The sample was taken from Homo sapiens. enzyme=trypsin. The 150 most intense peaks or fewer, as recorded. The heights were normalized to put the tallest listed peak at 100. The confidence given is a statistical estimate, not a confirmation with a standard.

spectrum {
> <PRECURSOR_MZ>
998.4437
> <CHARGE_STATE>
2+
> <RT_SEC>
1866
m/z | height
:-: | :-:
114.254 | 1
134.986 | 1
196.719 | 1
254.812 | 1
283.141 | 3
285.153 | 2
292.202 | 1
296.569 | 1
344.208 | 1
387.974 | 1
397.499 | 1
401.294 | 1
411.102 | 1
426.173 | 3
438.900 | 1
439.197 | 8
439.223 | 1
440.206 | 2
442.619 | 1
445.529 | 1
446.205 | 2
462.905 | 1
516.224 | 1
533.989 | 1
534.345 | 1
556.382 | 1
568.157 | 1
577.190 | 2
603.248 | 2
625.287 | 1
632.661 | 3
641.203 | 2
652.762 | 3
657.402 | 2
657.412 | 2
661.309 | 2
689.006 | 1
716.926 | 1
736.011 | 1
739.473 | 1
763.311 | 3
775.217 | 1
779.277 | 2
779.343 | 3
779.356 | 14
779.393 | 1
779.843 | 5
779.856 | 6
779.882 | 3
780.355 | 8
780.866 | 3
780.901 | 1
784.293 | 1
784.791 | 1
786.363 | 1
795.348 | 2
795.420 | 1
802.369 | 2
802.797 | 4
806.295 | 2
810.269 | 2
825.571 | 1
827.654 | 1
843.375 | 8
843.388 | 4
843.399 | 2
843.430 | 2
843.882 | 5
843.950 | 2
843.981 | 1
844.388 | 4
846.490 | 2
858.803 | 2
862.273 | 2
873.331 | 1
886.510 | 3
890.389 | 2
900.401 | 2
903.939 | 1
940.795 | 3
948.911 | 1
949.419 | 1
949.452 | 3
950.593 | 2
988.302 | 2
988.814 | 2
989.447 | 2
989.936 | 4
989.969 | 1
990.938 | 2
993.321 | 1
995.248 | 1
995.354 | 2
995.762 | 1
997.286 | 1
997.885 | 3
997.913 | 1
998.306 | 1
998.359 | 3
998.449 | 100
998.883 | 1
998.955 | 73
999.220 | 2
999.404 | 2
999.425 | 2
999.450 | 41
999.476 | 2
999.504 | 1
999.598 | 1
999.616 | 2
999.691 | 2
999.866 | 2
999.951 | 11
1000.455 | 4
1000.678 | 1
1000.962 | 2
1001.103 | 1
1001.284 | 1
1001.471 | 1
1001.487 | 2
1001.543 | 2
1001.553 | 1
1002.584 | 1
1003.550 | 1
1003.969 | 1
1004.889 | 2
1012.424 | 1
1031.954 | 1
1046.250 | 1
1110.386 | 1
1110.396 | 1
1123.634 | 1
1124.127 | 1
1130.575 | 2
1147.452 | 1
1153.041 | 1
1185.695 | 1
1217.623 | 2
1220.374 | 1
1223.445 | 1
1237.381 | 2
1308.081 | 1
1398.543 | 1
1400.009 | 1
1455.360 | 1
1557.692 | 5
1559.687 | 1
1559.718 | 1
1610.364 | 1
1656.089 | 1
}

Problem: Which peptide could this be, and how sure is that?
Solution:
#1 FYQPY[+79.9663]SEDTQQQIIR [firm]

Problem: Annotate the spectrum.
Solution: 401.294 (y3), 657.402 (y5), 886.510 (y7), 1001.543 (y8), 1130.575 (y9), 1217.623 (y10), 1557.692 (y12), 779.356 (y12²⁺), 843.375 (y13²⁺), 439.197 (b3), 779.277 (b5), 995.354 (b7), 1110.386 (b8), 283.141 (a2), 949.452 (precursor-H3PO4²⁺), 989.447 (precursor-H2O²⁺), 989.936 (precursor-NH3²⁺), 998.449 (precursor²⁺), 779.856 (y12²⁺ iso1), 780.355 (y12²⁺ iso2), 998.955 (precursor²⁺ iso1)

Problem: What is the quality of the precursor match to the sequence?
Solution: A theoretical m/z of 998.4460 puts the error at -2.3 ppm.